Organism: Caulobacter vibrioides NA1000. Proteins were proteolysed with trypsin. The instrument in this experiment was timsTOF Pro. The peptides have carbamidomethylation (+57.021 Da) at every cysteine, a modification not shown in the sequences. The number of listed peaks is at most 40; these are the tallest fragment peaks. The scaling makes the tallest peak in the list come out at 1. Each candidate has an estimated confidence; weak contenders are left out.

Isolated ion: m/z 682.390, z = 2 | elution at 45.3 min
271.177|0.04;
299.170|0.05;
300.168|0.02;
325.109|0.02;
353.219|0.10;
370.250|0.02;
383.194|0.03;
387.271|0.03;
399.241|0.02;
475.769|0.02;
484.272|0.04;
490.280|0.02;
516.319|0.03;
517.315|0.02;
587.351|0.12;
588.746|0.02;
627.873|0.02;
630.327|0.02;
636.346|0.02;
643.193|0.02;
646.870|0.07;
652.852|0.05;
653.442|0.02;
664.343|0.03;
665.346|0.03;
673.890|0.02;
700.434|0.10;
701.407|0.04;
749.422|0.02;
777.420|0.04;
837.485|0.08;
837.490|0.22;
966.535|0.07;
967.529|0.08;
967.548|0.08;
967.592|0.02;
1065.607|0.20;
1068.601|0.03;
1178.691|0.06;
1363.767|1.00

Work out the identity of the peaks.
y_3 387.27; y_4 516.32; y_5 587.35; y_6 700.43; y_7 837.49; y_8 966.54; y_9 1065.61; y_10 1178.69; y_11^2 646.87; b_3 299.17; b_6 664.34; b_7 777.42; y_3-NH3 370.25; a_3 271.18; a_6 636.35; p 1363.77

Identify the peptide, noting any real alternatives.
1. ANLVEHIAELVR	0.99

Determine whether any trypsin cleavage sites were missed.
None were missed.

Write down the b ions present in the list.
b3, b6 and b7.

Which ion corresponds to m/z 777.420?
The identity of the m/z 777.420 peak is b_7: the first 7 residues (ANLVEHI), charge 1+.

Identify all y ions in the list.
y3, y4, y5, y6, y7, y8, y9, y10 and y11.